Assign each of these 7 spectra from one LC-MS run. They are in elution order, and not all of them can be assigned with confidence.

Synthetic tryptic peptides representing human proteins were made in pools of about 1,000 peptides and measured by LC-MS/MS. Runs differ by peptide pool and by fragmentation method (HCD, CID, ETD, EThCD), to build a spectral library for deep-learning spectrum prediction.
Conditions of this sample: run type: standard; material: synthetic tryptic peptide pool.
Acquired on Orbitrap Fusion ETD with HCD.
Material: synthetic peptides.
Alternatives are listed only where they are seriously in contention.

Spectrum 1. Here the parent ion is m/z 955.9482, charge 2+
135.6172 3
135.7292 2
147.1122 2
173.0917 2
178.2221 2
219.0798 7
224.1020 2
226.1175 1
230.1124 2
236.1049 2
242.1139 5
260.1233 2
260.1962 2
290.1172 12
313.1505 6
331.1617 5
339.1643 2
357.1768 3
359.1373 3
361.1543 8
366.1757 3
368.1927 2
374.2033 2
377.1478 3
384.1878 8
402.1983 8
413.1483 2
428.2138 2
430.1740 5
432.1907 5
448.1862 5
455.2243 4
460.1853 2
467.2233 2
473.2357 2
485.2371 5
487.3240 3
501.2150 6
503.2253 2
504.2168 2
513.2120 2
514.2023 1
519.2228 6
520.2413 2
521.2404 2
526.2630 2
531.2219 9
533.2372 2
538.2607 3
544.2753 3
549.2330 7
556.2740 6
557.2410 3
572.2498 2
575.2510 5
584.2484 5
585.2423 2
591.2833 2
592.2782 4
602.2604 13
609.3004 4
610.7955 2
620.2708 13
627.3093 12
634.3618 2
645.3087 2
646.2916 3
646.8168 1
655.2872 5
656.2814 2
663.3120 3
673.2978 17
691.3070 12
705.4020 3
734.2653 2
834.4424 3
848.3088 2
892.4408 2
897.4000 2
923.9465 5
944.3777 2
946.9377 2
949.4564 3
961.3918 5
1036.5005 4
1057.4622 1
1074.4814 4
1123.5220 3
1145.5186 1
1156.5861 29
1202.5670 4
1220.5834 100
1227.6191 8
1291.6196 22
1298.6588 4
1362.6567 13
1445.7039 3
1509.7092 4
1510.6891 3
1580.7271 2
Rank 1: ATSAAM[Oxidation]AAPSSDEAM[Oxidation]NLIK (prob. 99%)
Modifications: oxidation on M6 and oxidation on M15
Precursor neutral mass: 1909.882 Da
Stretches of unproven order: A1-T2, N16-L17
Ions assigned: {"1220.5834": "y11", "1156.5861": "y11-CH4SO", "1291.6196": "y12", "673.2978": "b8-H2O", "620.2708": "b7", "602.2604": "b7-H2O", "1362.6567": "y13", "691.3070": "b8", "627.3093": "b8-CH4SO", "290.1172": "AAM[Oxidation] internal", "531.2219": "b6-H2O", "384.1878": "b5-H2O", "402.1983": "b5", "361.1543": "AAM[Oxidation]A internal", "1227.6191": "y12-CH4SO", "219.0798": "AM[Oxidation] internal", "549.2330": "b6", "313.1505": "b4-H2O", "556.2740": "b7-CH4SO", "242.1139": "b3-H2O", "923.9465": "precursor-CH4SO^2+", "331.1617": "b4", "485.2371": "b6-CH4SO", "1202.5670": "y11-H2O", "592.2782": "a7", "1298.6588": "y13-CH4SO", "1036.5005": "y9", "1509.7092": "y14", "834.4424": "y7", "487.3240": "y4", "1510.6891": "y14 isotope", "1123.5220": "y10", "377.1478": "SAAM[Oxidation] internal", "1445.7039": "y14-CH4SO", "663.3120": "a8", "705.4020": "y6", "949.4564": "y8", "610.7955": "y11^2+", "260.1962": "y2", "374.2033": "a5", "230.1124": "SAA internal", "634.3618": "y5", "946.9377": "precursor-H2O^2+", "521.2404": "a6", "173.0917": "b2", "260.1233": "b3", "147.1122": "y1", "1580.7271": "y15"}

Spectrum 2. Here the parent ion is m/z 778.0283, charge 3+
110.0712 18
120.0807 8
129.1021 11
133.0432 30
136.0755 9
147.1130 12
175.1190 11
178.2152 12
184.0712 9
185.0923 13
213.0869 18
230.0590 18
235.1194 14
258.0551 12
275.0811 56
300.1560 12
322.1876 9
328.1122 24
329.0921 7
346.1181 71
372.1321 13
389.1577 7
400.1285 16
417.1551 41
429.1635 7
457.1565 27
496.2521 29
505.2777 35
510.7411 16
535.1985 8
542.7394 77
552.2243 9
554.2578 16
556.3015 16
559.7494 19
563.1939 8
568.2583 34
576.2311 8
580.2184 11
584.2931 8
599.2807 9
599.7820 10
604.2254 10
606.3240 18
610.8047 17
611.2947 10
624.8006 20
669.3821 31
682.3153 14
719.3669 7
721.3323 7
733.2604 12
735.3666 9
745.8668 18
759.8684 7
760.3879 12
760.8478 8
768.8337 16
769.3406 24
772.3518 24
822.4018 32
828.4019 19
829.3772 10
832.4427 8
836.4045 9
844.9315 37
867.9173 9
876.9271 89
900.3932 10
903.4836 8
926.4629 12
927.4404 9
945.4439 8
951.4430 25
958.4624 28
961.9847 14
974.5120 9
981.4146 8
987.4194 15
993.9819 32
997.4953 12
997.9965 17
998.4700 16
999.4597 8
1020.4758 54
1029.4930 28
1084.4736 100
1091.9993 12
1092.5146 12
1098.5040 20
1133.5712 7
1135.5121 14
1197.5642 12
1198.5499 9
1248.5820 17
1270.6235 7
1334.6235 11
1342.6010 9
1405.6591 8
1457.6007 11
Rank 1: C[Carbamidomethyl]NAAYPHLAHLPSAM[Oxidation]ADSSFR (prob. 99%)
Modifications: carbamidomethylation on C1 and oxidation on M15
Precursor neutral mass: 2331.063 Da
Stretches of unproven order: C1-N2, A14-M15, A16-D17
Ions assigned: {"1084.4736": "y10", "876.9271": "y16^2+", "542.7394": "y10^2+", "346.1181": "b3", "275.0811": "b2", "1020.4758": "y10-CH4SO", "417.1551": "b4", "844.9315": "y16-CH4SO^2+", "568.2583": "b10^2+", "993.9819": "y18^2+", "669.3821": "PHLAHL internal", "133.0432": "a1", "496.2521": "y4", "1029.4930": "y19^2+", "958.4624": "y17^2+", "772.3518": "precursor-NH3^3+", "624.8006": "b11^2+", "828.4019": "y15^2+", "559.7494": "b10-NH3^2+", "110.0712": "immonium H", "997.9965": "y19-CH4SO^2+ isotope", "510.7411": "y10-CH4SO^2+", "400.1285": "b4-NH3", "556.3015": "PHLAH internal", "987.4194": "y9", "1135.5121": "b10", "235.1194": "PH internal", "961.9847": "y18-CH4SO^2+", "682.3153": "y6", "185.0923": "PS internal", "926.4629": "y17-CH4SO^2+", "258.0551": "b2-NH3", "1197.5642": "y11", "997.4953": "y19-CH4SO^2+", "580.2184": "b5", "175.1190": "y1", "1334.6235": "y12", "599.7820": "y11^2+ isotope", "900.3932": "y8", "599.2807": "y11^2+", "322.1876": "y2", "552.2243": "a5", "1198.5499": "y11 isotope", "867.9173": "y16-H2O^2+", "136.0755": "immonium Y", "563.1939": "b5-NH3", "120.0807": "immonium F", "1405.6591": "y13", "389.1577": "a4", "759.8684": "y14^2+", "1270.6235": "y12-CH4SO", "1133.5712": "y11-CH4SO", "329.0921": "b3-NH3"}

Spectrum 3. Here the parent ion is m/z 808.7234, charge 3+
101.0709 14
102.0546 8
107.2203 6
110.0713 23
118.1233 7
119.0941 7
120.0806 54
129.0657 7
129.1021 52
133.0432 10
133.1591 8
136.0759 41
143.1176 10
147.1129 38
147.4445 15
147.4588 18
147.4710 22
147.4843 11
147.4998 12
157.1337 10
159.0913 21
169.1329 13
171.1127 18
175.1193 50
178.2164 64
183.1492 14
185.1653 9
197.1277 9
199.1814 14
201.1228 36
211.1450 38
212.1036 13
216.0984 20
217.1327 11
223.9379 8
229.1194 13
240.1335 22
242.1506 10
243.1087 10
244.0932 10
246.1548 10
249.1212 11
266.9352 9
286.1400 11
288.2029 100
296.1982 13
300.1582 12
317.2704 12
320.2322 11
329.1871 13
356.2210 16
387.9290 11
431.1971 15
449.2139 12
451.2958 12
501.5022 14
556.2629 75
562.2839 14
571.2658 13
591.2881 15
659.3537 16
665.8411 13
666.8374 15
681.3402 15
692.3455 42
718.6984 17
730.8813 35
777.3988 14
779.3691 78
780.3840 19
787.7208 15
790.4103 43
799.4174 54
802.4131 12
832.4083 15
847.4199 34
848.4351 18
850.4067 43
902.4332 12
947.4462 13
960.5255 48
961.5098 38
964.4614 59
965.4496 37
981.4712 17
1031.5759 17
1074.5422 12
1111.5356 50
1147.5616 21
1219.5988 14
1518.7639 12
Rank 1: EKPSPSM[Oxidation]FGELLQNASTMGDLR (prob. 90%)
Modifications: oxidation on M7
Precursor neutral mass: 2423.148 Da
Stretches of unproven order: E1-L11, M18-D20
Ions assigned: {"288.2029": "y2", "779.3691": "y7", "964.4614": "y9", "120.0806": "immonium F", "175.1193": "y1", "850.4067": "y8", "692.3455": "y6", "965.4496": "y9 isotope", "730.8813": "b13^2+", "240.1335": "b2-H2O", "780.3840": "y7 isotope", "356.2210": "ELL internal", "591.2881": "y5", "832.4083": "y8-H2O", "666.8374": "b12^2+", "101.0709": "immonium Q", "1219.5988": "b11", "947.4462": "y9-NH3", "1074.5422": "y10-H2O", "300.1582": "GEL internal", "902.4332": "b8-H2O", "286.1400": "GDL internal", "102.0546": "a1"}

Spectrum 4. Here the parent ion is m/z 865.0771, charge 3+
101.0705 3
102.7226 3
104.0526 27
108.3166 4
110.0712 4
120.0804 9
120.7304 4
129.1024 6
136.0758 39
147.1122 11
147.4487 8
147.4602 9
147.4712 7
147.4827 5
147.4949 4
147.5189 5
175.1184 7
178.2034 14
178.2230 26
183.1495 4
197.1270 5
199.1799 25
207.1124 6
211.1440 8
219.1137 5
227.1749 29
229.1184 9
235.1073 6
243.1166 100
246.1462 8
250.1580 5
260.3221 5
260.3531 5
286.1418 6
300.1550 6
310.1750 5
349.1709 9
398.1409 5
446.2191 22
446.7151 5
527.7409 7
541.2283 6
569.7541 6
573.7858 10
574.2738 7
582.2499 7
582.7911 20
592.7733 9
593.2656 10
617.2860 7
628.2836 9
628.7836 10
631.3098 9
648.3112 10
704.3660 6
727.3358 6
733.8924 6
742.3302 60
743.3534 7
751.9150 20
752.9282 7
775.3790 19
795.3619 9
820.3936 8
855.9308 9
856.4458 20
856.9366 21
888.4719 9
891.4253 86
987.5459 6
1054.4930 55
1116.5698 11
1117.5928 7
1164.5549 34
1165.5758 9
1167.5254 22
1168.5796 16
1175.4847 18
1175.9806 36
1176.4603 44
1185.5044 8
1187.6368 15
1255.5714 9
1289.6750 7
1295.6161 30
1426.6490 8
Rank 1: AYLTIHSYSQMMIYPYSYAYK (prob. 90%)
Modifications: none
Precursor neutral mass: 2592.209 Da
Stretches of unproven order: A1-Y2, L3-Q10, P15-Y16, S17-A19
Ions assigned: {"891.4253": "y7", "1054.4930": "y8", "136.0758": "immonium Y", "1164.5549": "b10", "1295.6161": "b11", "104.0526": "immonium M", "446.2191": "y7^2+", "582.7911": "b10^2+", "147.1122": "y1", "648.3112": "b11^2+", "573.7858": "b10-H2O^2+", "631.3098": "y5", "1165.5758": "b10 isotope", "1426.6490": "b12", "582.2499": "PYSYA internal", "527.7409": "y8^2+", "574.2738": "b10-NH3^2+", "207.1124": "a2", "129.1024": "y1-H2O", "235.1073": "b2", "310.1750": "y2", "446.7151": "y7^2+ isotope", "110.0712": "immonium H", "101.0705": "immonium Q"}

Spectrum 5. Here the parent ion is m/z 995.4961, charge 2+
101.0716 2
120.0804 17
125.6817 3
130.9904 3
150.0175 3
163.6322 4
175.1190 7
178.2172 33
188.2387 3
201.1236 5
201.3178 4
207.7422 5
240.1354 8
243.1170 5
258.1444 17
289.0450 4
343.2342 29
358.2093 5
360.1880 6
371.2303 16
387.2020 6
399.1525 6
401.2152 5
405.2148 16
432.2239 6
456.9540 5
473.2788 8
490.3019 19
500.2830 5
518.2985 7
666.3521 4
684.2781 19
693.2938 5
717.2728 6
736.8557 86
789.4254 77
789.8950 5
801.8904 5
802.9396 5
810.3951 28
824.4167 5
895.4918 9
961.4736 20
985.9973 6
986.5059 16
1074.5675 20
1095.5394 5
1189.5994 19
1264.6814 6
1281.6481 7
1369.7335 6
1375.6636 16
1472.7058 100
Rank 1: unassigned
Precursor neutral mass: 1988.978 Da

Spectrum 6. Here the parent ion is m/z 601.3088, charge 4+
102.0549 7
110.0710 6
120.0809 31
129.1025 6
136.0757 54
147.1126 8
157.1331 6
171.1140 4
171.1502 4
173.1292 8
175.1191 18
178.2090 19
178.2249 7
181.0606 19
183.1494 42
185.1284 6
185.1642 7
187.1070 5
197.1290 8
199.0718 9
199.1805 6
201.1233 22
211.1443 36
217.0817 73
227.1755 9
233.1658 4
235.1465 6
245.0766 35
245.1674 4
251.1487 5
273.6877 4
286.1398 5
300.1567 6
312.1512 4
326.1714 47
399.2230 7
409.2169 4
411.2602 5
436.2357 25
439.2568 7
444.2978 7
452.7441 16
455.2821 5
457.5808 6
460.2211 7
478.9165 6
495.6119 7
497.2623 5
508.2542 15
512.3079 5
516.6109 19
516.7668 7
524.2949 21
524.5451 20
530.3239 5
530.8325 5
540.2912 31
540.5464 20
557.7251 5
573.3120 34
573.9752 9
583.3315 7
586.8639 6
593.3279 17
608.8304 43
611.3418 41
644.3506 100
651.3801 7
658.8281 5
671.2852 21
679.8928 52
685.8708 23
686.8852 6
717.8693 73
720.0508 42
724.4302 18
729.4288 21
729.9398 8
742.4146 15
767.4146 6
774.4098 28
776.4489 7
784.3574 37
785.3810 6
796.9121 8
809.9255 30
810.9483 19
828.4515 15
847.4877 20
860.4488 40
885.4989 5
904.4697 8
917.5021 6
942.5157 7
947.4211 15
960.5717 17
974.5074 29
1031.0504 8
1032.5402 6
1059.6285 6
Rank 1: DEPLDITALM[Oxidation]AAIQHGHEAVVR (prob. 99%)
Modifications: oxidation on M10
Precursor neutral mass: 2401.206 Da
Stretches of unproven order: D1-E2, D5-I6, G16-E18, A19-V21
Ions assigned: {"644.3506": "y12^2+", "217.0817": "a2", "717.8693": "y13^2+", "326.1714": "PLD internal", "608.8304": "y11^2+", "183.1494": "PL-CO internal", "720.0508": "y20^3+", "611.3418": "PLDITA internal", "860.4488": "y16^2+", "784.3574": "b7", "211.1443": "PL internal", "245.0766": "b2", "573.3120": "y10^2+", "540.2912": "y15^3+", "809.9255": "y15^2+", "974.5074": "y18^2+", "774.4098": "y14^2+", "436.2357": "IQHG internal", "685.8708": "y13-CH4SO^2+", "516.6109": "y14^3+", "175.1191": "y1", "452.7441": "y8^2+", "828.4515": "y16-CH4SO^2+", "508.2542": "y9-NH3^2+", "742.4146": "y14-CH4SO^2+", "573.9752": "y16^3+", "1031.0504": "y19^2+", "904.4697": "y8", "102.0549": "immonium E", "942.5157": "y18-CH4SO^2+", "444.2978": "y4", "439.2568": "PLDI internal", "516.7668": "y9^2+", "399.2230": "EAVV internal", "300.1567": "EAV internal", "185.1284": "AL internal", "767.4146": "y7", "110.0710": "immonium H", "1032.5402": "y9", "478.9165": "y13^3+", "157.1331": "AL-CO internal", "171.1140": "AV internal"}

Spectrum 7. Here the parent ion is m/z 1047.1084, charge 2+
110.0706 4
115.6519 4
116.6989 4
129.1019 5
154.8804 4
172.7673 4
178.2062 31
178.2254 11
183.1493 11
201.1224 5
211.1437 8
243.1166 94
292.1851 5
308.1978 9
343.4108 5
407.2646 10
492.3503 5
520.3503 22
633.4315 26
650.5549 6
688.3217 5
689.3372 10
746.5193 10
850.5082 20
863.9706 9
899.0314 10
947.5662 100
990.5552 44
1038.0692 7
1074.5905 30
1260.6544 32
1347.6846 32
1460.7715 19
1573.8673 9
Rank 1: no reliable match
Precursor neutral mass: 2092.202 Da